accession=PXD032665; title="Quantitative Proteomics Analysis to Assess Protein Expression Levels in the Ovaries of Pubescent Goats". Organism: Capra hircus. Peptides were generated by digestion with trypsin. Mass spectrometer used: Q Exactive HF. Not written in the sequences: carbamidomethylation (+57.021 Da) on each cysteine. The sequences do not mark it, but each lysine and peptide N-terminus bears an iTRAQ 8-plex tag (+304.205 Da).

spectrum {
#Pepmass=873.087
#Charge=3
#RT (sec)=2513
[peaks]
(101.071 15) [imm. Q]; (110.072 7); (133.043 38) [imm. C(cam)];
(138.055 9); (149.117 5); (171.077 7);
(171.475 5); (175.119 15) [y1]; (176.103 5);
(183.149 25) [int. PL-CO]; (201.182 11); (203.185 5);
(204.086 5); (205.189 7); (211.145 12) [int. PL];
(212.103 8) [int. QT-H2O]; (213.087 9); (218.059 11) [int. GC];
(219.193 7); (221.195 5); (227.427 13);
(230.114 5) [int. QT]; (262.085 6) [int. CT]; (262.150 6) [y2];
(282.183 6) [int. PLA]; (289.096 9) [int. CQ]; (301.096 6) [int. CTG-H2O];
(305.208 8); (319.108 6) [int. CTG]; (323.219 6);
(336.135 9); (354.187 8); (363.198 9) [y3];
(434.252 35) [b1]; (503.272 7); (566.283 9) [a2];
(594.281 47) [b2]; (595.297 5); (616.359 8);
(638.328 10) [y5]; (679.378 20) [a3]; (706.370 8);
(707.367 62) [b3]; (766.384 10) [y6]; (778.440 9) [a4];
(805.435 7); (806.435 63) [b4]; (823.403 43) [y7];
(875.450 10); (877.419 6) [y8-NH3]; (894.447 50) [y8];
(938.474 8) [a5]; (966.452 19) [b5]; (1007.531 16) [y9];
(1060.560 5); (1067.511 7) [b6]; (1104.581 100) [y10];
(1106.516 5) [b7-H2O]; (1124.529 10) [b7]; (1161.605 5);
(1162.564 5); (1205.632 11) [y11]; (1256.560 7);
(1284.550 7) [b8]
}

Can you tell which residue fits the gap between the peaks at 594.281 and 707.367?
Observed 113.086, residue mass 113.084, matched to leucine or isoleucine (L/I).

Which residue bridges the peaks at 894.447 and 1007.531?
The gap equals 113.084 and corresponds to leucine or isoleucine (L/I), which has a residue mass of 113.084.

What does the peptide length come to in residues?
Length: 20 residues.

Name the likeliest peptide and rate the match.
1. ECLVCTGCQTPLAGQQFTSR: 99%

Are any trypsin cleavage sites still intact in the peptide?
Zero missed sites.